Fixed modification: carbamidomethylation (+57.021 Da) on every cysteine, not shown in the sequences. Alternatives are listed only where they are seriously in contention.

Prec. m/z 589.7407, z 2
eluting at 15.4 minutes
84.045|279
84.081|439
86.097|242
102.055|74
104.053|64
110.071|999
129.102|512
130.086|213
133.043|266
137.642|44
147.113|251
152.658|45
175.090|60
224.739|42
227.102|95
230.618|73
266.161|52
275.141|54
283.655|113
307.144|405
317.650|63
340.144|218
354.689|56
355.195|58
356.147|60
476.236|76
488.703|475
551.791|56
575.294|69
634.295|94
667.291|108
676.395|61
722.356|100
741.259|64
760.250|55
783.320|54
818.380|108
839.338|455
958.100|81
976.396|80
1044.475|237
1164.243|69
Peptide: MAHGDCSLCK, firm, 99%
Calculated mass: 1177.4678 Da | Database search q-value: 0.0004 | Precursor neutral mass: 1177.467 Da | Residues whose order the peaks leave open: M1-A2, G4-D5, C6-L8
Interpreted peaks:
84.045|279 unassigned
84.081|439 immonium K-NH3
86.097|242 immonium L/I
102.055|74 unassigned
104.053|64 immonium M
110.071|999 immonium H
129.102|512 y1-H2O
130.086|213 y1-NH3
133.043|266 immonium C(cam)
137.642|44 unassigned
147.113|251 y1
152.658|45 unassigned
175.090|60 a2
224.739|42 unassigned
227.102|95 unassigned
230.618|73 unassigned
266.161|52 unassigned
275.141|54 unassigned
283.655|113 unassigned
307.144|405 y2
317.650|63 unassigned
340.144|218 b3
354.689|56 unassigned
355.195|58 unassigned
356.147|60 unassigned
476.236|76 unassigned
488.703|475 y8²⁺
551.791|56 unassigned
575.294|69 unassigned
634.295|94 unassigned
667.291|108 y5
676.395|61 unassigned
722.356|100 unassigned
741.259|64 unassigned
760.250|55 unassigned
783.320|54 unassigned
818.380|108 unassigned
839.338|455 y7
958.100|81 unassigned
976.396|80 y8
1044.475|237 unassigned
1164.243|69 unassigned

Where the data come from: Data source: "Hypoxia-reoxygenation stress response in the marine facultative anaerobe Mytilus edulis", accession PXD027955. The analysed material came from Mytilus edulis. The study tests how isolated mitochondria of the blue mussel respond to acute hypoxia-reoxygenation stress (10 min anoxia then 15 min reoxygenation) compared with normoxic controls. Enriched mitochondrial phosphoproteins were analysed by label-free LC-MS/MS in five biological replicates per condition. The sample: material: digestive gland mitochondria; extract: phosphoprotein enrichment; treatment: normoxic control. The digesting enzyme was trypsin. Analysis was carried out on Q Exactive.